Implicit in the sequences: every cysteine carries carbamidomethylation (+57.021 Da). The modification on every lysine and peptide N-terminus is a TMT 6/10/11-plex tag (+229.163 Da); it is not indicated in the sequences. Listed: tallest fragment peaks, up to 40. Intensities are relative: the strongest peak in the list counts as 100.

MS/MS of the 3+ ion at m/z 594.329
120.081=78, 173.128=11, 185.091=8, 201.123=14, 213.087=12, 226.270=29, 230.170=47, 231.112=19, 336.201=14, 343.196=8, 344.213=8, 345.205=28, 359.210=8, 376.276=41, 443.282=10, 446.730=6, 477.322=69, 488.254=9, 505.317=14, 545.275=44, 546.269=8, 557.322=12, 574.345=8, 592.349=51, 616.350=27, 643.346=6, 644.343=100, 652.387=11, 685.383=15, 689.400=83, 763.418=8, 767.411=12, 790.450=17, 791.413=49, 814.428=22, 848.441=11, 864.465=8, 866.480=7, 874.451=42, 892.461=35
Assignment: EEGVFTVTPDTK
Match confidence: 0.99
Chemical formula: C74[13C]8H131N15[15N]2O26; Intensity explained: 80%; Cleavages seen: 11 of 11; Protein: CUB domain-containing protein 1 (CDCP1, Q9H5V8); Order not fixed by the main ion series: none
Fragment annotation: {"376.276": "y1+", "477.322": "y2+", "592.349": "y3+", "689.400": "y4+", "345.205": "y4++", "790.450": "y5+", "359.210": "b1+", "488.254": "b2+", "545.275": "b3+", "644.343": "b4+", "791.413": "b5+", "892.461": "b6+", "574.345": "y3-H2O+", "336.201": "y4-H2O++", "874.451": "b6-H2O+", "616.350": "a4+", "763.418": "a5+", "864.465": "a6+", "173.128": "int. TV-CO", "185.091": "int. PD-CO", "201.123": "int. TV", "213.087": "int. PD", "120.081": "imm F", "230.170": "tag ion"}

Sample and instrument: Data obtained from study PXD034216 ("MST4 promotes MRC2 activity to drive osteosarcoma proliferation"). The sample was prepared from Homo sapiens. Sample details: strain: SaOS-2; material: osteosarcoma cells; tmt mix: MST4 overexpression and empty vector control, three replicates each. Digestion of the proteins employed trypsin. Fragmentation by HCD; spectra measured on Orbitrap Fusion.